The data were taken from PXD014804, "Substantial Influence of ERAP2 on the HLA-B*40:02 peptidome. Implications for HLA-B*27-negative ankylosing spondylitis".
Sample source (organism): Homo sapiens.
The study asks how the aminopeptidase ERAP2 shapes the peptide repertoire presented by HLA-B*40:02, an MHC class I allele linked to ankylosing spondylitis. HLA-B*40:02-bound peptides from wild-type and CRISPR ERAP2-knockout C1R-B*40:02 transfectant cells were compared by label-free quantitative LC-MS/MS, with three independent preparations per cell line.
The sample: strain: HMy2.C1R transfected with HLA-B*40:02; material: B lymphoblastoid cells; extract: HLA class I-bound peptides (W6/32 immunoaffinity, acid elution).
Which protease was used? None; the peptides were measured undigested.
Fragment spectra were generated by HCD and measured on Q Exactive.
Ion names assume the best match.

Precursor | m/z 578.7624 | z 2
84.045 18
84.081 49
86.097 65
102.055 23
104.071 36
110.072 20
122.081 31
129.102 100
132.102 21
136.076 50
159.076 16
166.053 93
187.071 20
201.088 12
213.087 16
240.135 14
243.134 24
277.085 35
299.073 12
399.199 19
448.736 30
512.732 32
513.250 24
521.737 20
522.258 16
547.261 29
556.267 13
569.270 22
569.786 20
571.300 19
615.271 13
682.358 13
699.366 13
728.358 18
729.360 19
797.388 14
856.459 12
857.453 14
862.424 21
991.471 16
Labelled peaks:
166.053,y1 +M[+15.9949]
699.366,b6
862.424,b7 +Y
991.471,b8 +E
277.085,y2-18
240.135,b2-18
84.045,imm(E-18)
84.081,imm(K-17)
86.097,imm(L/I)
102.055,imm(E)
136.076,imm(Y)
Sequences that fit:
* KELAEQYEM[+15.9949] | almost certain, 99%
Elemental formula: C49H77N11O19S | Mass error: -1.3 ppm | Matched intensity: 38% | Bond coverage: 3 of 8 | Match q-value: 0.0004